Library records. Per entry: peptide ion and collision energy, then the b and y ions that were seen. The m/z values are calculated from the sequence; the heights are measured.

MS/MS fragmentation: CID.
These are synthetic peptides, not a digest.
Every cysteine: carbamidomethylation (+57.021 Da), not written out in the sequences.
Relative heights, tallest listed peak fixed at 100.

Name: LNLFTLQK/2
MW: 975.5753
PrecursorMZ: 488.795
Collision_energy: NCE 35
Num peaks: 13
147.113 4 y1
228.134 69 b2
275.171 8 y2
341.218 31 b3
375.231 9 y6 2+
388.255 13 y3
432.253 5 y7 2+
589.334 2 b5
636.372 83 y5
702.419 3 b6
749.456 100 y6
830.477 6 b7
863.499 13 y7

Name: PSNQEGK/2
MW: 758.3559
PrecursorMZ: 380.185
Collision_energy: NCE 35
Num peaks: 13
147.113 9 y1
185.092 18 b2
204.134 88 y2
288.143 2 y5 2+
299.135 14 b3
331.659 16 y6 2+
333.177 14 y3
427.194 14 b4
461.235 16 y4
556.236 60 b5
575.278 61 y5
613.258 11 b6
662.310 100 y6

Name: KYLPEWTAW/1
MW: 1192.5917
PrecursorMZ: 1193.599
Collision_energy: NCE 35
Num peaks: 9
405.250 3 b3
563.261 5 y4
631.345 13 b5
789.357 78 y6
817.424 38 b6
902.441 30 y7
918.472 50 b7
989.509 100 b8
1065.504 8 y8

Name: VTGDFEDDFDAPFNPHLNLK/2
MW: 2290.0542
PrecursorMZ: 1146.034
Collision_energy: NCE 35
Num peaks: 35
373.172 1 b4
374.240 3 y3
487.324 6 y4
520.240 2 b5
575.822 5 y10 2+
624.383 5 y5
649.283 4 b6
706.870 2 y12 2+
721.436 42 y6
764.310 9 b7
821.897 2 y14 2+
835.478 14 y7
879.337 11 b8
886.418 1 y15 2+
959.418 8 b17 2+
982.547 4 y8
1016.440 2 b18 2+
1017.466 3 y17 2+
1026.405 7 b9
1045.976 10 y18 2+
1072.982 4 b19 2+
1079.600 100 y9
1096.500 7 y19 2+
1150.637 10 y10
1212.469 18 b11
1265.664 20 y11
1412.732 21 y12
1456.590 3 b13
1527.759 17 y13
1570.633 11 b14
1642.786 9 y14
1771.829 3 y15
1804.745 3 b16
1917.829 5 b17
1918.897 4 y16

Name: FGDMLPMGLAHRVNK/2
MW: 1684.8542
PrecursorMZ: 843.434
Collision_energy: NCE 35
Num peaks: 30
261.156 2 y2
320.124 8 b3
360.224 3 y3
451.165 4 b4
513.287 2 y9 2+
516.325 7 y4
561.814 23 y10 2+
564.249 12 b5
618.356 11 y11 2+
653.384 13 y5
661.301 2 b6
663.826 4 b12 2+
683.876 34 y12 2+
713.360 11 b13 2+
724.421 15 y6
741.389 7 y13 2+
769.900 3 y14 2+
770.382 23 b14 2+
792.342 4 b7
837.505 2 y7
894.527 12 y8
962.447 4 b9
1025.567 7 y9
1033.484 3 b10
1122.620 100 y10
1170.543 6 b11
1235.704 5 y11
1326.645 4 b12
1425.713 5 b13
1539.756 1 b14

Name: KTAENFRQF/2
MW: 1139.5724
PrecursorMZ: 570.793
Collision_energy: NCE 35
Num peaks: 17
230.150 6 b2
294.145 3 y2
301.187 2 b3
424.225 4 b7 2+
430.230 9 b4
450.246 14 y3
456.222 2 y7 2+
488.254 28 b8 2+
506.746 4 y8 2+
544.273 5 b5
597.314 16 y4
691.341 3 b6
711.357 45 y5
840.400 23 y6
847.442 11 b7
911.437 77 y7
1012.485 100 y8

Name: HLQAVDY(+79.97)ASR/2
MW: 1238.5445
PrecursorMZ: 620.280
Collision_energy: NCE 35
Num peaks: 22
251.150 71 b2
262.151 3 y2
333.188 6 y3
346.126 1 y5 2+
379.209 13 b3
395.660 2 y6 2+
450.246 18 b4
454.189 9 b7 2+
495.208 1 y8 2+
533.224 3 b9 2+
549.314 19 b5
551.750 10 y9 2+
576.218 47 y4
664.341 28 b6
691.245 36 y5
790.313 44 y6
861.350 100 y7
907.371 4 b7
978.408 6 b8
989.409 9 y8
1065.440 4 b9
1102.493 26 y9

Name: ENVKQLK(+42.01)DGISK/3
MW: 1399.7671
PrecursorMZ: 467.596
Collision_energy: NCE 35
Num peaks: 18
147.113 1 y1
234.145 8 y2
244.093 1 b2
260.142 2 y5 2+
343.161 4 b3
345.195 19 y6 2+
347.229 12 y3
401.737 17 y7 2+
404.250 17 y4
441.756 2 b7 2+
519.277 100 y5
529.814 94 y9 2+
579.348 12 y10 2+
627.838 3 b11 2+
636.370 2 y11 2+
689.383 28 y6
712.399 9 b6
802.467 2 y7

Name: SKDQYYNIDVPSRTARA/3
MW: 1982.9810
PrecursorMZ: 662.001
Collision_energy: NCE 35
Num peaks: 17
216.134 4 b2
331.161 3 b3
379.717 4 y7 2+
429.251 87 y8 2+
486.765 4 y9 2+
543.307 2 y10 2+
600.328 6 y11 2+
622.283 3 b5
681.860 26 y12 2+
763.392 28 y13 2+
785.346 2 b6
827.421 36 y14 2+
857.495 4 y8
884.934 100 y15 2+
899.389 1 b7
1012.473 2 b8
1127.500 25 b9